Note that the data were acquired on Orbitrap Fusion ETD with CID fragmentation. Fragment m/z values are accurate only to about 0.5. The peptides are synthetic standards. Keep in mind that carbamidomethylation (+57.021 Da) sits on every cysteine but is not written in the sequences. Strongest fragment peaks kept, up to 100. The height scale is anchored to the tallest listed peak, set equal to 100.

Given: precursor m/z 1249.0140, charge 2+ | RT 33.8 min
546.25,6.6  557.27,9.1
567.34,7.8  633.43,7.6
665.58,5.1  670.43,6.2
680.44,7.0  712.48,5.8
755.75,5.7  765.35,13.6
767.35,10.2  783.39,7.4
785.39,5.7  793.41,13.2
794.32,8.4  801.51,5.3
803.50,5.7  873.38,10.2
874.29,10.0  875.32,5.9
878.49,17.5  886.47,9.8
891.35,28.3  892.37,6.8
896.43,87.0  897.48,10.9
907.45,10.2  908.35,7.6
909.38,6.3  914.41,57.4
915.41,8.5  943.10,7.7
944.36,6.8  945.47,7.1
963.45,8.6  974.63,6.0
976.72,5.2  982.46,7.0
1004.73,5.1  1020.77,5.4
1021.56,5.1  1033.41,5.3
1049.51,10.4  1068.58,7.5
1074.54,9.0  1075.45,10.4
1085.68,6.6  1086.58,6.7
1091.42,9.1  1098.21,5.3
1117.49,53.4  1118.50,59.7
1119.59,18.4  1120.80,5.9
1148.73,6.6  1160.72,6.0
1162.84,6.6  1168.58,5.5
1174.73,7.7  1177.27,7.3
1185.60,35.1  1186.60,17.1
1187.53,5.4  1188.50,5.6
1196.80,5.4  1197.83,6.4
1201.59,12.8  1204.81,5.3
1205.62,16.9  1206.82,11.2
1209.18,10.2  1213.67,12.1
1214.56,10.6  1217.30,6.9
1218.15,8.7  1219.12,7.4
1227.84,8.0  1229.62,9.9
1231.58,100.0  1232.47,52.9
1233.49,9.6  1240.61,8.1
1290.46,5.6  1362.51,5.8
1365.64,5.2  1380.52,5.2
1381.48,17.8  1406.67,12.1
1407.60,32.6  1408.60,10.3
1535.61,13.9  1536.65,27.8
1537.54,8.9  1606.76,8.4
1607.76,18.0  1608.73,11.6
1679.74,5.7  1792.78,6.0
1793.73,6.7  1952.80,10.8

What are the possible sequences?
SDTEICNAAECEPLNCELSER
Probability correct: 99%

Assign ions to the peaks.
546.25 -> b5 | 633.43 -> y5 | 793.41 -> y6 | 794.32 -> y6 iso1 | 873.38 -> b8-H2O | 891.35 -> b8 | 892.37 -> b8 iso1 | 896.43 -> y15²⁺ | 907.45 -> y7 | 908.35 -> y7 iso1 | 944.36 -> b9-H2O | 945.47 -> b9-NH3 | 1091.42 -> b10 | 1117.49 -> y9 | 1205.62 -> y20²⁺ | 1229.62 -> y10-NH3 | 1362.51 -> b12-H2O | 1380.52 -> b12 | 1406.67 -> y11 | 1535.61 -> y12 | 1606.76 -> y13

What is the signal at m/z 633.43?
The peak at m/z 633.43 comes from y5, that is, the last 5 residues (ELSER), charge 1+.

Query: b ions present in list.
b5, b8, b10 and b12.

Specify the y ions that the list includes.
y5, y6, y7, y9, y11, y12, y13, y15 and y20.